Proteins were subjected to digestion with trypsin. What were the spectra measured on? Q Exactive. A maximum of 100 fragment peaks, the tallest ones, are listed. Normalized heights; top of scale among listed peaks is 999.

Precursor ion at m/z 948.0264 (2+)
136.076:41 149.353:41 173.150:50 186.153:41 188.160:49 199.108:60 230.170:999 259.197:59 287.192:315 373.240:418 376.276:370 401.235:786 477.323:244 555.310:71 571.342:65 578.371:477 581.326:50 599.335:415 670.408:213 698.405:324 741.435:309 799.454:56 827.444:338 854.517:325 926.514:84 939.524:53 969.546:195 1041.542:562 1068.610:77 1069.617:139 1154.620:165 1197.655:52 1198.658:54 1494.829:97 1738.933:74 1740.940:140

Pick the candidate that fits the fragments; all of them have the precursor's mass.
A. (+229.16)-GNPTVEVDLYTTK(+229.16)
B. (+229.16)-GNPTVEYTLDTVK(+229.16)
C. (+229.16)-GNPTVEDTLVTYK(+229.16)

Final answer: A, (+229.16)-GNPTVEVDLYTTK(+229.16).

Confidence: confident
Annotation: 136.076 Imm-Y; 199.108 int. PT; 230.170 cleaved tag; 259.197 a1; 287.192 b1; 373.240 a2; 376.276 y1; 401.235 b2; 477.323 y2; 571.342 a4; 578.371 y3; 581.326 b4-H2O; 599.335 b4; 670.408 a5; 698.405 b5; 741.435 y4; 799.454 a6; 827.444 b6; 854.517 y5; 926.514 b7; 939.524 parent-NH3++; 969.546 y6; 1041.542 b8; 1068.610 y7; 1154.620 b9; 1197.655 y8; 1198.658 y8 13C; 1494.829 y11